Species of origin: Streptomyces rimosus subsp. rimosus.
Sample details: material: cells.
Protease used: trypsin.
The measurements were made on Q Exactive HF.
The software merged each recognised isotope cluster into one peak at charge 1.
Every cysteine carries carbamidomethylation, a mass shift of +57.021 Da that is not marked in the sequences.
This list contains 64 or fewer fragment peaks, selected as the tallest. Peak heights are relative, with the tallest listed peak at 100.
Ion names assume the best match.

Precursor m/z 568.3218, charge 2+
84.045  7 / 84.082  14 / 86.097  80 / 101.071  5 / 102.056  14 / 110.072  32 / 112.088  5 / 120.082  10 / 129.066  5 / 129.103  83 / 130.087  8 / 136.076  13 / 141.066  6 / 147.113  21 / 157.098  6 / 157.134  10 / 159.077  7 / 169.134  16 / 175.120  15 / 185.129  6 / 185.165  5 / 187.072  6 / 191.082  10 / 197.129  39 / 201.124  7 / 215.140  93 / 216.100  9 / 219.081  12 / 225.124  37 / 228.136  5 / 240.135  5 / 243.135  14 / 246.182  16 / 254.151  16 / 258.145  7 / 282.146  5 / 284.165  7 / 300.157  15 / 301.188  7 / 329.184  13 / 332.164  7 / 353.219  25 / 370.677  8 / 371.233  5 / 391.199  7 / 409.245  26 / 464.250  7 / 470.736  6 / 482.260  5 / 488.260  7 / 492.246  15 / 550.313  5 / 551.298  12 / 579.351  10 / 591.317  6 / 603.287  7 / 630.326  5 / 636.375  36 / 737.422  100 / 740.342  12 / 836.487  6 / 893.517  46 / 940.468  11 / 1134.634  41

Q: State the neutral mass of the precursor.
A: 1134.629 Da, from (m/z − 1.00728) × 2.

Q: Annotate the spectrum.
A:
147.113,y1
246.182,y2
409.245,y3
579.351,y5
636.375,y6
737.422,y7
836.487,y8
893.517,y9
243.135,b2
300.157,b3
129.103,y1-18
130.087,y1-17
225.124,b2-18
282.146,b3-18
482.260,b5-18
102.056,a1
215.140,a2
141.066,int. TG-18
157.098,int. GV
159.077,int. TG
201.124,int. VT
216.100,int. TGG
228.136,int. GGL
240.135,int. GVT-18
258.145,int. GVT
329.184,int. TGGL
371.233,int. LGVT
391.199,int. GGLY
84.045,E-18 immonium
84.082,K-17 immonium
86.097,L/I immonium
136.076,Y immonium

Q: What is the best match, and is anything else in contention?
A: ELGVTGGLYVK (0.99)

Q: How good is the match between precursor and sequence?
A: Calculated m/z 568.3215 implies an error of +0.5 ppm.

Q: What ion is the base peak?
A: Ion y7 is the peak at m/z 737.422: the last 7 residues (TGGLYVK), charge 1+.

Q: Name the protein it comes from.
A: Threonine synthase (thrC3, A0ABY3Z0Q9), residues 106 to 116.

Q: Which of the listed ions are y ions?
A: y1, y2, y3, y5, y6, y7, y8 and y9.